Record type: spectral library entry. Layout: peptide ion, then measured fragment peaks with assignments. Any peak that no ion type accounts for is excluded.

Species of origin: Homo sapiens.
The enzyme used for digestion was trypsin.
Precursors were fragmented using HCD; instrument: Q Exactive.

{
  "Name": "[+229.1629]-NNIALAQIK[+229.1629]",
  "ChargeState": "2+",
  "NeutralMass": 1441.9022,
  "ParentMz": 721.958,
  "Mz": [985.6620,954.5557,872.5750,826.4991,801.5389,755.4600,713.4454,688.4531,642.3775,617.4177,571.3392,543.3480,489.3590,458.2557,430.2621,376.2757,344.2127,313.1875,230.1700],
  "relInt": [4,22,23,19,15,21,12,29,39,15,34,17,23,34,6,51,22,2,100],
  "assignment": ["y7","b7","y6","b6","y5","b5","prec-NH3^2","y4","b4","y3","b3","a3","y2","b2","a2","y1","b1","internal LAQ","intact tag"]
}
P(correct): 0.99

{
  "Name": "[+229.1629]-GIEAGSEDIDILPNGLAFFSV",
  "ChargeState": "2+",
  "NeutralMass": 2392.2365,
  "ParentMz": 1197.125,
  "Mz": [1442.7583,1424.7467,1414.7655,1329.6733,1301.6803,1216.5889,1101.5625,988.4780,970.4655,951.4943,873.4514,845.4562,744.4098,716.4131,657.3773,600.3557,600.3129,572.3605,529.3182,501.3238,453.2451,400.2755,382.2082,372.2809,344.1457,334.1761,295.1433,287.1914,285.1562,269.1242,267.1488,242.1503,235.1076,230.1701,229.1180,219.1127,212.1031,205.1185,201.1232,191.1179,120.0810],
  "relInt": [28,3,4,35,5,100,10,51,3,3,12,3,10,4,9,13,5,2,24,4,10,11,16,7,3,3,4,6,3,38,8,3,4,8,2,5,14,6,2,5,13],
  "assignment": ["b12","b12-H2O","a12","b11","a11","b10","b9","b8","b8-H2O","y9","b7","a7","b6","a6","b5","b4","internal PNGLAF","a4","b3","a3","internal PNGLA","b2","internal LPNG","a2","internal DID","y3-H2O","internal FF","b1","internal NGL","internal PNG","internal FF-CO","internal GLA","internal FS","intact tag","internal DI","internal AF","internal PN","y2","internal DI-CO","internal AF-CO","imm F"]
}
P(correct): 0.99

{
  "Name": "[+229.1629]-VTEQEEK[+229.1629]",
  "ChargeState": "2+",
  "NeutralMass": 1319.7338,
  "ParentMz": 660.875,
  "Mz": [992.5101,945.4747,891.4634,762.4178,687.3876,652.3652,651.8708,634.3612,559.3294,531.3342,505.3176,430.2865,376.2758,329.2386,301.2436,230.1702],
  "relInt": [32,15,5,14,5,17,5,14,15,6,16,7,23,26,22,100],
  "assignment": ["y6","b6","y5","y4","b4","prec-NH3^2","prec-H2O^2","y3","b3","a3","y2","b2","y1","b1","a1","intact tag"]
}
P(correct): 0.99